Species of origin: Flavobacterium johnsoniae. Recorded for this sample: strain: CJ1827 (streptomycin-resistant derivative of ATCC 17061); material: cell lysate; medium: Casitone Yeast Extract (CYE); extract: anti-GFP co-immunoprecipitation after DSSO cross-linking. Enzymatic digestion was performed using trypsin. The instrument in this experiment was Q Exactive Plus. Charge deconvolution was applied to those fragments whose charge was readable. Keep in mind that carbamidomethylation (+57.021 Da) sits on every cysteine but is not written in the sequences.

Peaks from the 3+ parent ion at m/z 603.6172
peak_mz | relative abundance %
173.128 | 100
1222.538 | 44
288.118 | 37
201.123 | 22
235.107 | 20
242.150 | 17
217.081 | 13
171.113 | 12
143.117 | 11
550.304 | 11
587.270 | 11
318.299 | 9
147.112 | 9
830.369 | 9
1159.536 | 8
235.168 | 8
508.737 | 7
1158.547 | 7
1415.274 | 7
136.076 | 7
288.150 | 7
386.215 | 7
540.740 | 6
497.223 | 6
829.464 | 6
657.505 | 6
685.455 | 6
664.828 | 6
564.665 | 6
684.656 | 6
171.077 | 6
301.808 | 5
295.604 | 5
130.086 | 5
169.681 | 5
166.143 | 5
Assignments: 587.27 y5, 830.37 y7, 497.22 y8^2+, 540.74 y9^2+, 1222.54 y11, 201.12 b2, 288.15 b3, 386.22 y4-CH4SO, 508.74 y9-CH4SO^2+, 1158.55 y11-CH4SO, 173.13 a2, 143.12 int AV-CO, 171.11 int AV, 217.08 int SE, 242.15 int AVA, 288.12 int SEA, 136.08 imm(Y)
Peptide call: SLSEAVAASYGWHGAM(+15.99)R
ID confidence: 90%
Modifications: oxidation on M16
Chemical formula: C78H117N23O25S
Calculated monoisotopic mass: 1807.8312 Da
Precursor error: -0.8 ppm
Measured neutral mass: 1807.830 Da